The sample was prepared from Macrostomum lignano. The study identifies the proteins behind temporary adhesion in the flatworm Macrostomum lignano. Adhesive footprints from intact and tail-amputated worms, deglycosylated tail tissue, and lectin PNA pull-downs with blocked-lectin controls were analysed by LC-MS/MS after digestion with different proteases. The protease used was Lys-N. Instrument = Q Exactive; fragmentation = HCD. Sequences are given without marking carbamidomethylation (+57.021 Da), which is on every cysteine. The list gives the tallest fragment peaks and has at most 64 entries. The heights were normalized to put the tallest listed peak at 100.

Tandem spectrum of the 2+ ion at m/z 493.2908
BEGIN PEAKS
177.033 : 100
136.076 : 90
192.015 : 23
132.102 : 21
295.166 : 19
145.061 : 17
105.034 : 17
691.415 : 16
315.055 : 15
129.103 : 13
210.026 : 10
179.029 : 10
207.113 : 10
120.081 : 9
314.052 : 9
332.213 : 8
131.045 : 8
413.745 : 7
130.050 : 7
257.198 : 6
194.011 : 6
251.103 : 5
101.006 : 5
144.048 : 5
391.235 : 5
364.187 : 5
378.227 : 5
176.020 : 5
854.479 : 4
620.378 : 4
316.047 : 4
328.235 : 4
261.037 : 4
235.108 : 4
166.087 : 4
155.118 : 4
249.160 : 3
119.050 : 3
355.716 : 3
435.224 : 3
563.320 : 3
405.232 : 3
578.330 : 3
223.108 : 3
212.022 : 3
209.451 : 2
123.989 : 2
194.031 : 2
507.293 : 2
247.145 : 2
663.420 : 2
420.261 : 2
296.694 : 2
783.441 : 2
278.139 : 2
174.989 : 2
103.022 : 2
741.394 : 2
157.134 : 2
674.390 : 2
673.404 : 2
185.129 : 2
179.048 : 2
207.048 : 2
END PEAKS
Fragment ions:
m/z 132.10: y1
m/z 136.08: Imm-Y
m/z 257.20: b2
m/z 295.17: y2
m/z 364.19: internal-SYL
m/z 435.22: internal-SYLA
m/z 507.29: b4
m/z 620.38: b5
m/z 663.42: a6
m/z 673.40: b6-H2O
m/z 674.39: b6-NH3
m/z 691.42: b6
m/z 854.48: b7
Proposed peptide: KKSYLAYL
Estimated probability: 99%
Chemical formula: C48H76N10O12
Error: +2.7 ppm
Cleavages seen: 5 of 7
Observed mass: 984.567 Da